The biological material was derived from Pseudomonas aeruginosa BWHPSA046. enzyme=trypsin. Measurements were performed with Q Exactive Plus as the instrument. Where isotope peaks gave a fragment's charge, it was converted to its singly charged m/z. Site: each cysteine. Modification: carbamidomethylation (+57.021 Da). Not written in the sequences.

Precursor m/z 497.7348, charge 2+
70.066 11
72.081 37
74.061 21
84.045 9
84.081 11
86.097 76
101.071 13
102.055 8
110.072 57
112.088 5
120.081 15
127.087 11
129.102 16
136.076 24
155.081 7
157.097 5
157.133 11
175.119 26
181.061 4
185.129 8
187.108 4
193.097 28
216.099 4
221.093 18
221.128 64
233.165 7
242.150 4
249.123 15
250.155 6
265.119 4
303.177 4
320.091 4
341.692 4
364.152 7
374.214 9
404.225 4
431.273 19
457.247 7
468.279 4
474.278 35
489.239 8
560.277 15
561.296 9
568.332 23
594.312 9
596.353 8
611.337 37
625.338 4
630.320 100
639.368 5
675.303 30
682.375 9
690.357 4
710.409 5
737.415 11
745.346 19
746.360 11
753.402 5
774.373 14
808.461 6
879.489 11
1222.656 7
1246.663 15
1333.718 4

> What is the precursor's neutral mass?
Multiplying (m/z − 1.00728) by 2 gives a neutral mass of 993.455 Da.

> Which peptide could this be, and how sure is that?
GYVDADAAGR (99%)

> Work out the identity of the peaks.
72.08 (imm. V) | 112.09 (imm. R-NH3) | 136.08 (imm. Y) | 175.12 (y1) | 193.10 (a2) | 221.09 (b2) | 303.18 (y3) | 374.21 (y4) | 489.24 (y5) | 560.28 (y6) | 675.30 (y7) | 774.37 (y8)